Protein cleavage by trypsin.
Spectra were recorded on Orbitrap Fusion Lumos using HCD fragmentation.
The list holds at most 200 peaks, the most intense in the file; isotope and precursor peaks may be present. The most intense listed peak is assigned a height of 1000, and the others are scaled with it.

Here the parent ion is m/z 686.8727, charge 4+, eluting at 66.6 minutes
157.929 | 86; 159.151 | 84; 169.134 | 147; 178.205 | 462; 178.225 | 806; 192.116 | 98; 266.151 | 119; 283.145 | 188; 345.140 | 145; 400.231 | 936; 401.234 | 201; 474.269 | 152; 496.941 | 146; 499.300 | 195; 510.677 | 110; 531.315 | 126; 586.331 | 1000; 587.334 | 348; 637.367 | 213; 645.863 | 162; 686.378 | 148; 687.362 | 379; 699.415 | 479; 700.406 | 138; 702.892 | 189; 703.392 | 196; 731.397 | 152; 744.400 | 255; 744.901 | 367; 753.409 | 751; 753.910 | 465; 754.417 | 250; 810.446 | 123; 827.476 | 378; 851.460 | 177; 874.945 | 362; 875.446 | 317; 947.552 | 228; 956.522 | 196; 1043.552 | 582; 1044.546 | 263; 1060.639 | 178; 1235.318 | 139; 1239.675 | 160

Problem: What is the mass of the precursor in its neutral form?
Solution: With 1.00728 as the proton mass, (m/z − 1.00728) × 4 = 2743.462 Da.

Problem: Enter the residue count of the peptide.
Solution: 24 residues in total.

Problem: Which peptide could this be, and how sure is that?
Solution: AK[GG]AAIHQILTENTPVSEQLSVPQR - firm

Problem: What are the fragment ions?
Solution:
345.14	int. TEN
400.23	y3
401.23	y3 iso1
474.27	b8++
499.30	y4
586.33	y5
587.33	y5 iso1
645.86	b11++
699.42	y6
702.89	b12++
703.39	b12++ iso1
744.40	b13-H2O++
744.90	b13-NH3++
753.41	b13++
753.91	b13++ iso1
754.42	b13++ iso2
810.45	y7-NH3
827.48	y7
851.46	b15++
947.55	b8
956.52	y8
1043.55	y9
1060.64	b9
1239.68	y11

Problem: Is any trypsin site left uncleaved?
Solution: Missed cleavages: none.

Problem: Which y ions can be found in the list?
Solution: y3, y4, y5, y6, y7, y8, y9 and y11.

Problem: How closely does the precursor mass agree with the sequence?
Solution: The m/z calculates to 686.8727, so the error is 0.0 ppm.